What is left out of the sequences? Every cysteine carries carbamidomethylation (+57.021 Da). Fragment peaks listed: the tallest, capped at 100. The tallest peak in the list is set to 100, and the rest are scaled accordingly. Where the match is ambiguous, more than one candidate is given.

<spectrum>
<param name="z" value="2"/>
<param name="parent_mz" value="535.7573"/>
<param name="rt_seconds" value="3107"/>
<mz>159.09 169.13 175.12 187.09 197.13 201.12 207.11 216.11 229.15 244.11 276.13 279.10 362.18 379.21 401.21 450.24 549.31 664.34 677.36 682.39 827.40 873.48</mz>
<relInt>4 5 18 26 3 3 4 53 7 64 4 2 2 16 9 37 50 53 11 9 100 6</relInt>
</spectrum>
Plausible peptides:
1. GWYDVAGFR, 90%
2. GWYDIGGFR, 5%
Different peptides fit this precursor.
Modified residues: none
Formula: C51H67N13O13
Monoisotopic mass: 1069.4981 Da
Bond coverage: 6 of 8
Precursor neutral mass: 1069.500 Da
Peak labels for the leading candidate: 175.12 = y1, 379.21 = y3, 450.24 = y4, 549.31 = y5, 664.34 = y6, 827.40 = y7, 244.11 = b2, 362.18 = y3-17, 216.11 = a2, 276.13 = internal-AGF, 279.10 = internal-YD, 159.09 = W immonium

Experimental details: Sample details: organism: Homo sapiens; material: dental calculus (ancient). For digestion, trypsin was used. MS instrument: Q Exactive HF.